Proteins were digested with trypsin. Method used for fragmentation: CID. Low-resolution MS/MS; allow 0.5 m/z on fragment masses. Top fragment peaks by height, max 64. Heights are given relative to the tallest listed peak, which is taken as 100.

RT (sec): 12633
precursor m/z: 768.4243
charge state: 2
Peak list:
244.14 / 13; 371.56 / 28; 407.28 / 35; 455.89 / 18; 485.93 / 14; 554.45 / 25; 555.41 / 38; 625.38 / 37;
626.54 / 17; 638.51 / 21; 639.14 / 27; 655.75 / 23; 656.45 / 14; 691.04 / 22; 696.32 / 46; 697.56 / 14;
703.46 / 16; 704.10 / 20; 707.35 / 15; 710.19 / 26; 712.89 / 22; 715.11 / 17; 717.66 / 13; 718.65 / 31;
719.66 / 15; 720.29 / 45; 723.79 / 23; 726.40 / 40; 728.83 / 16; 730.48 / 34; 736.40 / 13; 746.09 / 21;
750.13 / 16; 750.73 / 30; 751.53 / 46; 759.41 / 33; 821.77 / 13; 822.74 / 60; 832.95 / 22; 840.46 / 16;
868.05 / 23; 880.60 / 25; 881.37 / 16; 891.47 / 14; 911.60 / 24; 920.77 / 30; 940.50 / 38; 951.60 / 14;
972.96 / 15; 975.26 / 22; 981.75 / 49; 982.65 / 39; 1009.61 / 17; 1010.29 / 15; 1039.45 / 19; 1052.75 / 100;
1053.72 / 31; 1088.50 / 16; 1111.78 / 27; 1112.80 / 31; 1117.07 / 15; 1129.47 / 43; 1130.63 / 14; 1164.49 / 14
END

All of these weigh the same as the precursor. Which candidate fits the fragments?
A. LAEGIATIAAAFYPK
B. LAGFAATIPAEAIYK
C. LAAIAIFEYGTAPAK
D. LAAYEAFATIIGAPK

A fits best. Counting the matched b and y ions gives 14 for A, 0 for B, 1 for C and 2 for D.

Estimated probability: 0.99
Fragment matches: 244.14 -> y2, 407.28 -> y3, 554.45 -> y4, 555.41 -> b6, 625.38 -> y5, 626.54 -> y5+i, 638.51 -> b7-H2O, 656.45 -> b7, 696.32 -> y6, 751.53 -> b8-H2O, 759.41 -> precursor-H2O²⁺, 840.46 -> b9, 880.60 -> y8, 911.60 -> b10, 981.75 -> y9, 1052.75 -> y10, 1053.72 -> y10+i, 1111.78 -> b12-H2O, 1129.47 -> b12, 1130.63 -> b12+i